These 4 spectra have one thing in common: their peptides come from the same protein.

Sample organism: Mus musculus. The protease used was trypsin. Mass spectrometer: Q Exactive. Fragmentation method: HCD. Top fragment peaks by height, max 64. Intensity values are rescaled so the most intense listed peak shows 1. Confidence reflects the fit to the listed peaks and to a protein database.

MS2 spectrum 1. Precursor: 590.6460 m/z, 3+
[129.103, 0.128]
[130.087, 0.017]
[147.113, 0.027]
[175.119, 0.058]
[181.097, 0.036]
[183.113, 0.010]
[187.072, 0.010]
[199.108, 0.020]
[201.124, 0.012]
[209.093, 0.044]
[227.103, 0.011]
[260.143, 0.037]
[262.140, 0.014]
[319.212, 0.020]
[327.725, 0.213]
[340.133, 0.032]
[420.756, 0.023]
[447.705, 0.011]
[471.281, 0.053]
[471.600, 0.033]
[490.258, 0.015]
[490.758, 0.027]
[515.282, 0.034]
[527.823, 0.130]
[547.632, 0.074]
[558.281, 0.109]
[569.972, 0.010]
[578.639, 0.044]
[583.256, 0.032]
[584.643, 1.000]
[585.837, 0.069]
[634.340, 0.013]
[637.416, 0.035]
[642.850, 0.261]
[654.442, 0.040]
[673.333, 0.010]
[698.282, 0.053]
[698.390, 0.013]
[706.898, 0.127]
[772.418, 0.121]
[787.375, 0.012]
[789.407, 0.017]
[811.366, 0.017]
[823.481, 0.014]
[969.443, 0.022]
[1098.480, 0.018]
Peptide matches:
1. EPMKDDITGEPLIRR, 99%
Labelled peaks: 175.119 -> y1; 187.072 -> int. GE; 199.108 -> a2; 209.093 -> b2-H2O; 227.103 -> b2; 260.143 -> int. MK; 319.212 -> y5-NH3^2; 327.725 -> y5^2; 340.133 -> b3-H2O; 420.756 -> y7^2; 471.281 -> y8^2; 471.600 -> y12^3; 515.282 -> y13^3; 527.823 -> y9^2; 547.632 -> y14^3; 583.256 -> b5-H2O; 584.643 -> precursor-H2O^3; 634.340 -> y11-NH3^2; 637.416 -> y5-NH3; 642.850 -> y11^2; 654.442 -> y5; 698.282 -> b6-H2O; 698.390 -> y12-NH3^2; 706.898 -> y12^2; 772.418 -> y13^2; 789.407 -> b14-H2O^2; 811.366 -> b7-H2O; 823.481 -> y7-NH3; 969.443 -> b9-H2O; 1098.480 -> b10-H2O

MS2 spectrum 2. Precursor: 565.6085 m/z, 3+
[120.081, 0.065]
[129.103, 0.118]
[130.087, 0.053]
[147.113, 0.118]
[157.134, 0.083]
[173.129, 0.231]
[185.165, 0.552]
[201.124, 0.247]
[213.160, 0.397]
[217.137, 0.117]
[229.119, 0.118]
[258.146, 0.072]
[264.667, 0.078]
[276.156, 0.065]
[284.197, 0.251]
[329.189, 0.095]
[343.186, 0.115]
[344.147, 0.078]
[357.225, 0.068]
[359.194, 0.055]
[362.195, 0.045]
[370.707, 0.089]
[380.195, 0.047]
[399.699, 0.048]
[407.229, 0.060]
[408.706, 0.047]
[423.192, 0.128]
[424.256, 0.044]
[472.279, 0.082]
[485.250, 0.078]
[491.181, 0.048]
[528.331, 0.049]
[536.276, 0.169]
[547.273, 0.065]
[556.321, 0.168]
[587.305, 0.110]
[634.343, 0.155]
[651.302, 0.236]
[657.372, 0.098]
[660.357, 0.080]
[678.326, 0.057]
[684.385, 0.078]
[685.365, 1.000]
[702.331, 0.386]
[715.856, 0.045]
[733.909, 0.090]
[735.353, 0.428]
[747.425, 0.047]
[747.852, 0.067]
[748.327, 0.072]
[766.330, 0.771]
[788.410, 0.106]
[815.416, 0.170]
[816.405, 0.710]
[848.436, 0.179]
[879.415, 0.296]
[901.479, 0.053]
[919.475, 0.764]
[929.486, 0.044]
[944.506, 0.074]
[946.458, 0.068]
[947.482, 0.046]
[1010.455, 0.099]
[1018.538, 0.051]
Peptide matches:
1. TVRQAEMLDDLM[Oxidation]EK, 99%
Labelled peaks: 129.103 -> y1-H2O; 130.087 -> y1-NH3; 147.113 -> y1; 173.129 -> a2; 201.124 -> b2; 229.119 -> int. LD; 258.146 -> y2-H2O; 276.156 -> y2; 343.186 -> b6^2; 344.147 -> int. LDD; 357.225 -> b3; 359.194 -> y3-CH4SO; 399.699 -> b7-H2O^2; 408.706 -> b7^2; 423.192 -> y3; 472.279 -> y4-CH4SO; 485.250 -> int. RQAE; 491.181 -> int. DDLM[Oxidation]; 536.276 -> y4; 556.321 -> b5; 587.305 -> y5-CH4SO; 651.302 -> y5; 657.372 -> a6; 685.365 -> b6; 702.331 -> y6-CH4SO; 715.856 -> y12-CH4SO^2; 747.852 -> y12^2; 766.330 -> y6; 788.410 -> a7; 815.416 -> y7-CH4SO; 816.405 -> b7; 879.415 -> y7; 929.486 -> b8; 946.458 -> y8-CH4SO; 1010.455 -> y8

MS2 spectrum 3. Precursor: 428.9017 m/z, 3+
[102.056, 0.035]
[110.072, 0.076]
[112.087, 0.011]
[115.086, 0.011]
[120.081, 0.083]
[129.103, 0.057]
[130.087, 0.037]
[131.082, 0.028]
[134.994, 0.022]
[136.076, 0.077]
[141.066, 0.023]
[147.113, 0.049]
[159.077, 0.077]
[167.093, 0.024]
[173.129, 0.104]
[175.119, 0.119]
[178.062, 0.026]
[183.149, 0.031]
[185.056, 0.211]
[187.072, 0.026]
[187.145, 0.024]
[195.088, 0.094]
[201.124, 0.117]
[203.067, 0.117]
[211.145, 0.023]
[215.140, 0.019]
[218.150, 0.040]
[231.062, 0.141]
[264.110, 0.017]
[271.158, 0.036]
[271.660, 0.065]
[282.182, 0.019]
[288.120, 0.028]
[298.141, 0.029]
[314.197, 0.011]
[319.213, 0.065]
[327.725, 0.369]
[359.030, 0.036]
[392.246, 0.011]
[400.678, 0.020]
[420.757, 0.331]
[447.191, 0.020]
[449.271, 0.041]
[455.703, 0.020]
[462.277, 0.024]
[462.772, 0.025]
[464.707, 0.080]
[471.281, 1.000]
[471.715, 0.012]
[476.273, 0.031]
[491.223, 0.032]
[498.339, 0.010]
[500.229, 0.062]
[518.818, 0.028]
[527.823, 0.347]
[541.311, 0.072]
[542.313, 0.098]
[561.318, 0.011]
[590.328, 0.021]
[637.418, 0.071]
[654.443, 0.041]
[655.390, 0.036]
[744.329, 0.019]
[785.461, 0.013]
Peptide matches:
1. DDITGEPLIRR, 99%
Labelled peaks: 102.056 -> imm E; 112.087 -> imm R-NH3; 131.082 -> int. TG-CO; 141.066 -> int. TG-H2O; 159.077 -> int. TG; 175.119 -> y1; 183.149 -> int. PL-CO; 187.072 -> int. GE; 187.145 -> int. IT-CO; 203.067 -> a2; 211.145 -> int. PL; 215.140 -> int. IT; 231.062 -> b2; 288.120 -> int. TGE; 314.197 -> y2-NH3; 319.213 -> y5-NH3^2; 327.725 -> y5^2; 392.246 -> y6^2; 420.757 -> y7^2; 462.277 -> y8-H2O^2; 462.772 -> y8-NH3^2; 471.281 -> y8^2; 518.818 -> y9-H2O^2; 527.823 -> y9^2; 637.418 -> y5-NH3; 654.443 -> y5

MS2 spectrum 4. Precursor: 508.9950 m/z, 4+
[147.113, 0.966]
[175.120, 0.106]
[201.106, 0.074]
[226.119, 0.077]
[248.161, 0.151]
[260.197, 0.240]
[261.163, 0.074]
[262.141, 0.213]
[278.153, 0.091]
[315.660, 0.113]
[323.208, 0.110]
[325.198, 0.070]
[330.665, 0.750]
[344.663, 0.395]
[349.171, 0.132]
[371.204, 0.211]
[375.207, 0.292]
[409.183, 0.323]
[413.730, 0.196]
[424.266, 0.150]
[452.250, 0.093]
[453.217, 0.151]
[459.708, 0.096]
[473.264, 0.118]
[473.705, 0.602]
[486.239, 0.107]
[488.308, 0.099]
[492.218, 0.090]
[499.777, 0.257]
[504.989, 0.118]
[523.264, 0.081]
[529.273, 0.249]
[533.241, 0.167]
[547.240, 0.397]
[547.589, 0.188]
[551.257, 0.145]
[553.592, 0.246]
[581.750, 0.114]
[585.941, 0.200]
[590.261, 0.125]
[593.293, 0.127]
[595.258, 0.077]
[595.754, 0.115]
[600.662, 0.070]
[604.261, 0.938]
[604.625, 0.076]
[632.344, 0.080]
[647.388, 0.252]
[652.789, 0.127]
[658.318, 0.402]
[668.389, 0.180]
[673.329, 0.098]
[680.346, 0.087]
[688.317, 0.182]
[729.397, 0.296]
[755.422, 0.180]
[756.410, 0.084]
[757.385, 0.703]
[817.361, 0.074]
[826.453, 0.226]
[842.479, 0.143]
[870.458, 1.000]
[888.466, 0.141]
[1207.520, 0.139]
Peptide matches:
1. SGRSYHEEFNPPKEPMK, 99%
Labelled peaks: 147.113 -> y1; 278.153 -> y2; 323.208 -> int. PPK; 344.663 -> b6^2; 375.207 -> y3; 409.183 -> b7^2; 413.730 -> y7^2; 452.250 -> int. PPKE; 473.705 -> b8^2; 486.239 -> y4-H2O; 523.264 -> a5; 547.240 -> b9^2; 551.257 -> b5; 553.592 -> b14^3; 585.941 -> b15^3; 595.258 -> b10-H2O^2; 604.261 -> b10^2; 632.344 -> y5; 652.789 -> b11^2; 673.329 -> y11^2; 680.346 -> int. PPKEPM; 688.317 -> b6; 729.397 -> y6; 817.361 -> b7; 826.453 -> y7; 1207.520 -> b10

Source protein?
Adenylate kinase 2, mitochondrial (Ak2, Q9WTP6).

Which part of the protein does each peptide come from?
TVRQAEMLDDLMEK (104-117), SGRSYHEEFNPPKEPMK (148-164), EPMKDDITGEPLIRR (161-175), DDITGEPLIRR (165-175).

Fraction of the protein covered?
18% (42 of 239 residues).